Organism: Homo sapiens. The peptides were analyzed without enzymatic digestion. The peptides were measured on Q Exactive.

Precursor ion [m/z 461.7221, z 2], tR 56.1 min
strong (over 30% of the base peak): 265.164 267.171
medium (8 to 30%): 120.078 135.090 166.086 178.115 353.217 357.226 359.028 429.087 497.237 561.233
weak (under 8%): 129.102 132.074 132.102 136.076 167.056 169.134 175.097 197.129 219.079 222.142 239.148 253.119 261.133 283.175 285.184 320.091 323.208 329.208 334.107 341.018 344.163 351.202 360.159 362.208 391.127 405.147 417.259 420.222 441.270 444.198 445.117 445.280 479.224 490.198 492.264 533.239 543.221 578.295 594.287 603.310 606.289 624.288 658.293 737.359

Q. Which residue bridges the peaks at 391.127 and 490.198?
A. The gap comes to 99.071. The residue that fits is valine (V), residue mass 99.068.

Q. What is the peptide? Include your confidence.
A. M[Oxidation]ADGVAPVF
Probability: 99%

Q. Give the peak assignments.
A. y1 (166.086) | b2 (219.079) | b3 (334.107) | y3 (362.208) | b4 (391.127) | b5 (490.198) | b6-64 (497.237) | a6 (533.239) | b6-18 (543.221) | b6 (561.233) | b7-64 (594.287) | b7 (658.293)

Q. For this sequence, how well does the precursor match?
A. m/z calculated: 461.7206. Resulting error: +3.3 ppm.